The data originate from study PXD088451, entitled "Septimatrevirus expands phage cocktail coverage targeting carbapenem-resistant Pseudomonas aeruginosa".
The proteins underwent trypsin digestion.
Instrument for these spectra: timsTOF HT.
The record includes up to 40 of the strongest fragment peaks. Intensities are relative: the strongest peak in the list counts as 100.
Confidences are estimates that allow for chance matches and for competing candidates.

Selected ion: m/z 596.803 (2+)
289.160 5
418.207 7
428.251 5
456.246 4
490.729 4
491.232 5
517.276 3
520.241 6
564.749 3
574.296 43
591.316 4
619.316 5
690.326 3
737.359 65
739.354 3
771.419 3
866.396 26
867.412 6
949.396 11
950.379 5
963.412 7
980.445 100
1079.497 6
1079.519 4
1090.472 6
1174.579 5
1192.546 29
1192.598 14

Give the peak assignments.
289.160,y3
418.207,y4
428.251,a4
456.246,b4
490.729,y9^2
517.276,y5
574.296,y6
591.316,a5
619.316,b5
737.359,y7
866.396,y8
963.412,y9-NH3
980.445,y9
1079.519,y10
1192.598,p

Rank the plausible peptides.
1) LVNEYGVEGGR (99%)

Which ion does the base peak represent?
What appears at m/z 980.445 is y9, namely the last 9 residues (NEYGVEGGR), charge 1+.

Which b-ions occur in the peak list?
b4 and b5.